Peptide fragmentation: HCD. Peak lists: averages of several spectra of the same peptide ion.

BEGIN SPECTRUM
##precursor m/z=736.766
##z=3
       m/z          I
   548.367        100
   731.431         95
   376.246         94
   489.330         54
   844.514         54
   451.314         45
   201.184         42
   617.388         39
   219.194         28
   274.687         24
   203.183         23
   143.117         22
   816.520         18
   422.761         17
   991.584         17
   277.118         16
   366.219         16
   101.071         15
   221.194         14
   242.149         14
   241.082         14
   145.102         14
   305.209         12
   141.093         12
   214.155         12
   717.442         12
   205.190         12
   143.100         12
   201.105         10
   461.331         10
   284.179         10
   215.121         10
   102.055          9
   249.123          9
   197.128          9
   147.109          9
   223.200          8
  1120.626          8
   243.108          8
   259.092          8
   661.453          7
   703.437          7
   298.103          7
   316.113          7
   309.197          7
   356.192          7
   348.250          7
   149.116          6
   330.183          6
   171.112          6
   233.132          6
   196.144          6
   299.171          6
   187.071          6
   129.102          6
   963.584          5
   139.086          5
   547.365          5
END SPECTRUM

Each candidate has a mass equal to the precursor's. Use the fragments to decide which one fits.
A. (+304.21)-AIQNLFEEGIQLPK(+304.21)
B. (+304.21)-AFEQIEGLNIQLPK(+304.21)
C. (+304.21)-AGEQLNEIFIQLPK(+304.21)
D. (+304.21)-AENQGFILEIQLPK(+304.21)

A; (+304.21)-AIQNLFEEGIQLPK(+304.21).

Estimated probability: 0.99
Peak assignments: 101.071 is Q immonium, 102.055 is E immonium, 143.117 is internal GI-CO, 171.112 is internal GI, 187.071 is internal EG, 214.155 is internal IQ-CO, 241.082 is internal EE-H2O, 242.149 is internal IQ, 243.108 is internal QN, 249.123 is internal FE-CO, 259.092 is internal EE, 274.687 is y2++, 277.118 is internal FE, 298.103 is internal EEG-H2O, 299.171 is internal GIQ, 305.209 is cleaved tag, 316.113 is internal EEG, 348.250 is a1, 356.192 is internal IQN, 376.246 is b1, 451.314 is y1, 461.331 is a2, 489.330 is b2, 548.367 is y2, 617.388 is b3, 661.453 is y3, 703.437 is a4, 731.431 is b4, 816.520 is a5, 844.514 is b5, 963.584 is a6, 991.584 is b6, 1120.626 is b7